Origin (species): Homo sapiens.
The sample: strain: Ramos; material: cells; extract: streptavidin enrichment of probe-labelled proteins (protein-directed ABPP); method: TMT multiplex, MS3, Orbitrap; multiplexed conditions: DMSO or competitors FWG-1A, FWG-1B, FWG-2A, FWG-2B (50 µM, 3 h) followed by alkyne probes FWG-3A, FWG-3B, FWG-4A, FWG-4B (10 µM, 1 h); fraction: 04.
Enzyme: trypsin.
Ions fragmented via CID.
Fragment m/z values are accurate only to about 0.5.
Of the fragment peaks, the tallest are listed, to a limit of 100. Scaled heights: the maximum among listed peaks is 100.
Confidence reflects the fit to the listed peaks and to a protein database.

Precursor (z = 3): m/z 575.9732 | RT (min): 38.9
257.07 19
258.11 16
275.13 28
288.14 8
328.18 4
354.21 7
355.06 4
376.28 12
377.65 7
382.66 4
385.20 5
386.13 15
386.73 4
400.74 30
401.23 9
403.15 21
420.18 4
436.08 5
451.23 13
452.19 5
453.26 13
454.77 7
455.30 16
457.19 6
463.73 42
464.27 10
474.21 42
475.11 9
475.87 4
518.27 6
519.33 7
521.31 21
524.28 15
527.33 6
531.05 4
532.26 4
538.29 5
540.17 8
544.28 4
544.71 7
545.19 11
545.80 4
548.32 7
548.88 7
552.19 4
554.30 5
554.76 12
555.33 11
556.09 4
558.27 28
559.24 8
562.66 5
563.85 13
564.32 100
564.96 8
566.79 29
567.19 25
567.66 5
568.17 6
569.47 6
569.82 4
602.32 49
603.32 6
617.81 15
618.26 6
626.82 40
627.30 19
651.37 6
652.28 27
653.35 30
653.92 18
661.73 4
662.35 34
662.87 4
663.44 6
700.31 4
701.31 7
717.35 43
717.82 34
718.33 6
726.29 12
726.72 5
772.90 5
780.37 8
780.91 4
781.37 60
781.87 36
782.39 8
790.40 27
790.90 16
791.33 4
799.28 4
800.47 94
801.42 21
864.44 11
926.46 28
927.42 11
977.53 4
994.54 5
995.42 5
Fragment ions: {"y(2) +QQ": 275.13, "y(3) +Q": 403.15, "y(4) +A": 474.21, "y(6) +QV": 701.31, "y(8) +PQ": 926.46, "b(1) +(tmtpro)-A": 376.28, "b(3) +PE": 602.32, "b(5) +PT": 800.47, "b(9) 2+": 626.82, "b(10) 2+ +A": 662.35, "b(11) 2+ +Q": 726.29, "b(12) 2+ +Q": 790.40, "y(2)-H2O": 257.07, "y(3)-H2O": 385.20, "y(3)-NH3": 386.13, "y(4)-NH3": 457.19, "b(2)-H2O": 455.30, "b(9)-H2O 2+": 617.81, "b(10)-H2O 2+": 653.35, "b(11)-H2O 2+": 717.35, "b(12)-H2O 2+": 781.37, "y(4) isotope": 475.11, "b(3) isotope": 603.32, "b(5) isotope": 801.42, "y(8) isotope": 927.42}
First choice: (tmtpro)-APEPTPQQVAQQQ
Estimated probability: 99%
Chemical formula: C68[13C]7H121N19[15N]2O25
Mass error: -2.3 ppm
Bonds covered: 8 of 12
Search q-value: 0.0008
Source protein: Chromodomain-helicase-DNA-binding protein 4 (CHD4, Q14839)
Neutral mass: 1724.898 Da